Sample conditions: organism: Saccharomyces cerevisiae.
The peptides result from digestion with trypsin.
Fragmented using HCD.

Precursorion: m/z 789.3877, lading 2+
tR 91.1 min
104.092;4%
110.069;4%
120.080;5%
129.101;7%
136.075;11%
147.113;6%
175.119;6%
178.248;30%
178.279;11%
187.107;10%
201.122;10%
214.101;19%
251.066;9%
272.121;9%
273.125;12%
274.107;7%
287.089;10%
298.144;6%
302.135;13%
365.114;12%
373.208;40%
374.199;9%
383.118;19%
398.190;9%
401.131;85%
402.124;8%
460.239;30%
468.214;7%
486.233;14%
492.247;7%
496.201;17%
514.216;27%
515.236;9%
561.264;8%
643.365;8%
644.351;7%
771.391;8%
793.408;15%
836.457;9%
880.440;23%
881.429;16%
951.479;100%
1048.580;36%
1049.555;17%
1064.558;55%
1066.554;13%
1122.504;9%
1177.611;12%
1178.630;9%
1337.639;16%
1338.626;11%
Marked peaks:
  129.101 y1-H2O
  136.075 immonium Y
  147.113 y1
  201.122 LS internal
  287.089 b2
  373.208 y3
  383.118 b3-H2O
  401.131 b3
  460.239 y4
  496.201 b4-H2O
  514.216 b4
  793.408 y7
  880.440 y8
  951.479 y9
  1064.558 y10
Putative peptide: [Acetyl]-EDNLIASGYLSPEK (prob. 85%); or none of these (prob. 15%)
Elemental formula: C69H108N16O26; Precursor mass error: -0.8 ppm; Intensity explained: 53%; Cleavages seen: 9 of 13; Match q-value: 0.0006; Observed mass: 1576.761 Da; Order taken from the database: E1-D2, G8-L10, P12-E13